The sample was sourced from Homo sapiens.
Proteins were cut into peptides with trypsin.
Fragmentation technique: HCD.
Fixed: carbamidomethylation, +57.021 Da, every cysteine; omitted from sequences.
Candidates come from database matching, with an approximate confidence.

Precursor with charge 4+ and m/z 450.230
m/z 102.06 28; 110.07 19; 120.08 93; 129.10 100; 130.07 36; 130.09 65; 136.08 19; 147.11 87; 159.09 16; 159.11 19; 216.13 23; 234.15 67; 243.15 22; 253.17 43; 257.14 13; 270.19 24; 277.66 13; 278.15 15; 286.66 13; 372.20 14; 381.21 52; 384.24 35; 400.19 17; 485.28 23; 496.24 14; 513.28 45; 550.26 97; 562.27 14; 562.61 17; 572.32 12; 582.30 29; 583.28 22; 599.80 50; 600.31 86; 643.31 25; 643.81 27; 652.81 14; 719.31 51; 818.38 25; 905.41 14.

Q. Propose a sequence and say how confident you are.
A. IRNESVSRSWSDFSK [0.99]

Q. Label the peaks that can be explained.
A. y_1-18 at 129.10; y_9^2 at 550.26; imm(F) at 120.08; y_1 at 147.11; b_5 at 600.31; y_2 at 234.15; y_1-17 at 130.09; y_3 at 381.21; y_10^2 at 599.80; b_4 at 513.28; b_2-17 at 253.17; b_3 at 384.24; b_5-18 at 582.30; imm(E) at 102.06; y_11^2 iso1 at 643.81; y_11^2 at 643.31; b_2 at 270.19; a_4 at 485.28; y_2-18 at 216.13; int(RNE) at 400.19; y_14^3 iso1 at 562.61; imm(W) at 159.09; y_4 at 496.24; y_14^3 at 562.27; b_4^2 at 257.14; a_5 at 572.32